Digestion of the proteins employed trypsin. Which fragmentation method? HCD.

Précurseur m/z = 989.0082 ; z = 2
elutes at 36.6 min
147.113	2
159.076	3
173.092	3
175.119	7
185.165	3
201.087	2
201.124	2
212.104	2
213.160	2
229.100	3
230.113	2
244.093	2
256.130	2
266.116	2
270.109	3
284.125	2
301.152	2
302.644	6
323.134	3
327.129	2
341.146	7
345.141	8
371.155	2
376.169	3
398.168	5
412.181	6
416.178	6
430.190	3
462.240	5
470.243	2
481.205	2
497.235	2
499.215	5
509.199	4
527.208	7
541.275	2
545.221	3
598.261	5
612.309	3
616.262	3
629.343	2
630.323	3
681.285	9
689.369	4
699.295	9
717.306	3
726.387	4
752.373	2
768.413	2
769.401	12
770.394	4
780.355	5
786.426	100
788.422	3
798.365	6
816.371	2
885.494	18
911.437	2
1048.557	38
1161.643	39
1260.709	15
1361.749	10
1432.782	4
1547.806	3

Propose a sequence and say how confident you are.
{"EATGADATVIYVPPQFAAR": 0.99}

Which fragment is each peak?
159.076: TG internal
173.092: a2
175.119: y1
185.165: VI-CO internal
201.087: b2
201.124: TV internal
212.104: ATG-H2O internal
213.160: VI internal
230.113: ATG internal
244.093: GAD internal
284.125: b3-H2O
301.152: ATGA internal
341.146: b4-H2O
345.141: TGAD internal
412.181: b5-H2O
430.190: b5
470.243: PPQF internal
527.208: b6-H2O
541.275: PPQFA internal
545.221: b6
616.262: b7
689.369: y6
699.295: b8-H2O
717.306: b8
769.401: y7-NH3
786.426: y7
798.365: b9-H2O
816.371: b9
885.494: y8
911.437: b10-H2O
1048.557: y9
1161.643: y10
1260.709: y11
1361.749: y12
1432.782: y13
1547.806: y14

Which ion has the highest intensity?
m/z 786.426, ion y7, the last 7 residues (PPQFAAR), charge 1+.

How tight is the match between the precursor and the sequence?
From the calculated m/z, 989.0074, an error of +0.8 ppm follows.